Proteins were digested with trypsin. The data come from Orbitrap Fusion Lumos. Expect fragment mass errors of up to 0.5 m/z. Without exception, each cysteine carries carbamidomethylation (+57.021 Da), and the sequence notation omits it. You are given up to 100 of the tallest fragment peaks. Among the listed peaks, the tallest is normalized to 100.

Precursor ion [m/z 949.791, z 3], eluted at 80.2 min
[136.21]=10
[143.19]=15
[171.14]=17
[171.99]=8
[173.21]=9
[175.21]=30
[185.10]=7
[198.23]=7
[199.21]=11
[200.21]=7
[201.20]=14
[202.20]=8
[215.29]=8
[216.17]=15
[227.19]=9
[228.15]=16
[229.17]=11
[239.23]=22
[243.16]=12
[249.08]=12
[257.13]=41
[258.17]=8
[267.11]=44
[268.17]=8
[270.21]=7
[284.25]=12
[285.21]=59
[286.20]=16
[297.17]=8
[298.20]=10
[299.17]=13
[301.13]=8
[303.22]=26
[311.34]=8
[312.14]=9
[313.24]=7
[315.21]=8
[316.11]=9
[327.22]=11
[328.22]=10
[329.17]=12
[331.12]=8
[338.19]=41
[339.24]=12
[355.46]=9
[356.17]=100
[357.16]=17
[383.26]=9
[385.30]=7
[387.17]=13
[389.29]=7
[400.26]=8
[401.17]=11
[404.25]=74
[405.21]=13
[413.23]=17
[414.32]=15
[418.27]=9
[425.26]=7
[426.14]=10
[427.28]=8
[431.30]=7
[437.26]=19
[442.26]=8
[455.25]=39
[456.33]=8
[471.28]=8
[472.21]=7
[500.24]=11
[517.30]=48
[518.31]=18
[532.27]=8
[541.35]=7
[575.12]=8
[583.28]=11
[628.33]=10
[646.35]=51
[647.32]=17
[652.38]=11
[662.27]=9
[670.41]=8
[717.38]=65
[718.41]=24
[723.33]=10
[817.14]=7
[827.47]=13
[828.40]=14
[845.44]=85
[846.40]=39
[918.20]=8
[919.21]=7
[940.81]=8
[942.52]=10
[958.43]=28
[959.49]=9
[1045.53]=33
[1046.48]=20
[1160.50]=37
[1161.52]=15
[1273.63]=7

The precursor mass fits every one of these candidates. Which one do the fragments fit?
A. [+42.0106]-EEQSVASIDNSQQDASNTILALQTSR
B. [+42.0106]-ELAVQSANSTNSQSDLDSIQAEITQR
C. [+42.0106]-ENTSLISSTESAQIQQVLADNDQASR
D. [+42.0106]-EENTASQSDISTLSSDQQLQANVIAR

Choose B, [+42.0106]-ELAVQSANSTNSQSDLDSIQAEITQR. b and y ions with a match: 4 for A, 19 for B, 4 for C and 6 for D.

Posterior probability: 90%
Assignments:
* 175.21 = y1
* 303.22 = y2
* 404.25 = y3
* 517.30 = y4
* 646.35 = y5
* 717.38 = y6
* 845.44 = y7
* 958.43 = y8
* 1045.53 = y9
* 1160.50 = y10
* 1273.63 = y11
* 356.17 = b3
* 455.25 = b4
* 583.28 = b5
* 670.41 = b6
* 942.52 = b9
* 387.17 = y3-NH3
* 500.24 = y4-NH3
* 628.33 = y5-H2O
* 828.40 = y7-NH3
* 267.11 = b2-H2O
* 338.19 = b3-H2O
* 437.26 = b4-H2O
* 723.33 = b7-H2O
* 257.13 = a2
* 285.21 = b2 or y2-H2O
* 827.47 = y7-H2O or a8
* 357.16 = b3 isotope
* 405.21 = y3 isotope
* 456.33 = b4 isotope
* 518.31 = y4 isotope
* 647.32 = y5 isotope
* 718.41 = y6 isotope
* 846.40 = y7 isotope
* 959.49 = y8 isotope
* 1046.48 = y9 isotope
* 1161.52 = y10 isotope